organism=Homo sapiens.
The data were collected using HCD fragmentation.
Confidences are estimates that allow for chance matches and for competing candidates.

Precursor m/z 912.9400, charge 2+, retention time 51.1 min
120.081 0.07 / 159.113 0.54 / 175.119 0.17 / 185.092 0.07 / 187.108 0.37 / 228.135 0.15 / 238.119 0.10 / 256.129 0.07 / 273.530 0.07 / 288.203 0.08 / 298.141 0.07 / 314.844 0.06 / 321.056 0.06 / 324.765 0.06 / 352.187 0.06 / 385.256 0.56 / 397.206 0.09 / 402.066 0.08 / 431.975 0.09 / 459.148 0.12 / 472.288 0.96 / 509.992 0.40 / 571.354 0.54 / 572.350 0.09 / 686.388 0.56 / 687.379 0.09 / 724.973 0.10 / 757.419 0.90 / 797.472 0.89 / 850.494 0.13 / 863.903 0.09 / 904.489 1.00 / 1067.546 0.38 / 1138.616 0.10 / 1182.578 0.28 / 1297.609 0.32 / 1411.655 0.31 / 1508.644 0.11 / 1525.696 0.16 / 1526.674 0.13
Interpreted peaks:
175.12 y1 +R
288.20 y2 +L
385.26 y3 +P
472.29 y4 +S
571.35 y5 +V
686.39 y6 +D
757.42 y7 +A
904.49 y8 +F
1067.55 y9 +Y
1182.58 y10 +D
1297.61 y11 +D
1411.66 y12 +N
1525.70 y13 +N
187.11 b2 +SV
397.21 b4-NH3
159.11 a2
185.09 int(SP)
228.14 int(LN)
459.15 int(NNDD)
120.08 F immonium
Ranking:
* SVLNNDDYFADVSPLR	very high, 99%
Modifications: none
Calculated monoisotopic mass: 1823.8690 Da
Error: -1.9 ppm
Bond coverage: 14 of 15
Protein: Lysine-rich nucleolar protein 1 (KNOP1, Q1ED39)
Position in protein: 30-45
Taxon: Homo sapiens
Neutral mass: 1823.865 Da
Order not fixed by the main ion series: S1-V2